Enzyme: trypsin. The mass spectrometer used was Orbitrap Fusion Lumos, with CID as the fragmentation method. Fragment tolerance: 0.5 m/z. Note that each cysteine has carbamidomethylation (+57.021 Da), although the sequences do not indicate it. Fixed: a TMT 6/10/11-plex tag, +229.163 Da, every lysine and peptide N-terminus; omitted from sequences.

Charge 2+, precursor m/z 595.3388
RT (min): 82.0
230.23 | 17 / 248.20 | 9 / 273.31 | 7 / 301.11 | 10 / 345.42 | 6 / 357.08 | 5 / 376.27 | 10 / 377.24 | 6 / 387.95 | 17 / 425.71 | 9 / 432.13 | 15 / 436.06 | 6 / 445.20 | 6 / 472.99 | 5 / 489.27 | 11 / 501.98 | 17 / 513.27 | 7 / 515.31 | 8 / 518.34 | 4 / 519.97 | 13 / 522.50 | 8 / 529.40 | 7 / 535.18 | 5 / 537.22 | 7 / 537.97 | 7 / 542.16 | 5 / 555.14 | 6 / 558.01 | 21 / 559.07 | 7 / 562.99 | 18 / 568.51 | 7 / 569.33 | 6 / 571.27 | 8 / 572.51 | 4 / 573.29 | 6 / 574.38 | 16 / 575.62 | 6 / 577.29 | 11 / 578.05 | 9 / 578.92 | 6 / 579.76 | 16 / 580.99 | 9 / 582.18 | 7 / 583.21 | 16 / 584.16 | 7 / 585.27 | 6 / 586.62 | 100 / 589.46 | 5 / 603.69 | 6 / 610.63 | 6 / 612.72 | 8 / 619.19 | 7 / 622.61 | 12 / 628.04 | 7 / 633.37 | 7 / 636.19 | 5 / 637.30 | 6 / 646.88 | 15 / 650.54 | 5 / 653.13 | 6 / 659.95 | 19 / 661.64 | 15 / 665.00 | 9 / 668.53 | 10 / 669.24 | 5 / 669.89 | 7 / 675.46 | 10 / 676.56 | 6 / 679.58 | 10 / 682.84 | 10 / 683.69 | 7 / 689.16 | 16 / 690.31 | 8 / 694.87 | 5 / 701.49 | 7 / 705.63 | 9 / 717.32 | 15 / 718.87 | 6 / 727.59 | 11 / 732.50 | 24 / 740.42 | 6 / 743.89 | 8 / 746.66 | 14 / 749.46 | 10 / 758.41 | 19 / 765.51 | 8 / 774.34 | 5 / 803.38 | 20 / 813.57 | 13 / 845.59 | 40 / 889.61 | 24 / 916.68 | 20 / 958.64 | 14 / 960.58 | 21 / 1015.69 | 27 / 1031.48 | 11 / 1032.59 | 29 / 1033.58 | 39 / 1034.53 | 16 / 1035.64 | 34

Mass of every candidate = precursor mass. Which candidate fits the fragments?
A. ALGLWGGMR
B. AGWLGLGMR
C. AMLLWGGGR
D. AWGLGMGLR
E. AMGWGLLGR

Candidate E.

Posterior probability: 99%
Peak assignments:
273.31: a1
345.42: y3
489.27: b3
515.31: y5
586.62: parent-H2O^2
675.46: b4
701.49: y6
732.50: b5
758.41: y7
845.59: b6
889.61: y8
958.64: b7
1015.69: b8